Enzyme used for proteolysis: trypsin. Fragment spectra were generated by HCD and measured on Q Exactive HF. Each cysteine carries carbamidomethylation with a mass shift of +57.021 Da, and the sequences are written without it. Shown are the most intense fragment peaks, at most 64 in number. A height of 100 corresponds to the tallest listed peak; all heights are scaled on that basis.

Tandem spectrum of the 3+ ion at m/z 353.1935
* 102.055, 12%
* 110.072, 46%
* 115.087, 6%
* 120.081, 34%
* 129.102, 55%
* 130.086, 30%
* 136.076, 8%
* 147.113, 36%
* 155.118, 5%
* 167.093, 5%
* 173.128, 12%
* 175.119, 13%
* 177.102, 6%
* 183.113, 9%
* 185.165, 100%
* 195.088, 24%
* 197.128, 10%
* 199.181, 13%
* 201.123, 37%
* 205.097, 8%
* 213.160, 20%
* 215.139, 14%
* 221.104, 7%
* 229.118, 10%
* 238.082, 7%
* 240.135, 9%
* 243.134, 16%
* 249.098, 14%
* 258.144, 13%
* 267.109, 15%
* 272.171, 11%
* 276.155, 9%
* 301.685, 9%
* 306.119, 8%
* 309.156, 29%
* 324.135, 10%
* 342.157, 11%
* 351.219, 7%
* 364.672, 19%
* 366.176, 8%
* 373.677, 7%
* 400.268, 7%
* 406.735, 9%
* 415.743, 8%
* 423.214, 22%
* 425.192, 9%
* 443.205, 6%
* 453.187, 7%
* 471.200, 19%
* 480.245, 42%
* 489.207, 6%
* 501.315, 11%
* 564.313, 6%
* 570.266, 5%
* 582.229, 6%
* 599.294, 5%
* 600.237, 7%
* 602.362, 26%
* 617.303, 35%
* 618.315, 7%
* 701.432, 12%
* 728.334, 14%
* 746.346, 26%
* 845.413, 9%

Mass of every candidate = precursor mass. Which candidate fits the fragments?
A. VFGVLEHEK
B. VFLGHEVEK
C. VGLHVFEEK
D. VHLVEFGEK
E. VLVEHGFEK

E
Matching the b and y ions to the spectrum gives 2 for A, 2 for B, 2 for C, 4 for D and 10 for E.

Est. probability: 0.99
Fragment annotation:
147.113  y1
276.155  y2
480.245  y4
617.303  y5
309.156  y5^2
746.346  y6
373.677  y6^2
845.413  y7
423.214  y7^2
213.160  b2
129.102  y1-H2O
130.086  y1-NH3
258.144  y2-H2O
599.294  y5-H2O
728.334  y6-H2O
364.672  y6-H2O^2
185.165  a2
167.093  int(HG-CO)
177.102  int(GF-CO)
195.088  int(HG)
201.123  int(VE-CO)
205.097  int(GF)
229.118  int(VE)
249.098  int(EH-H2O)
267.109  int(EH)
342.157  int(HGF)
366.176  int(VEH)
471.200  int(EHGF)
102.055  Imm-E
110.072  Imm-H
120.081  Imm-F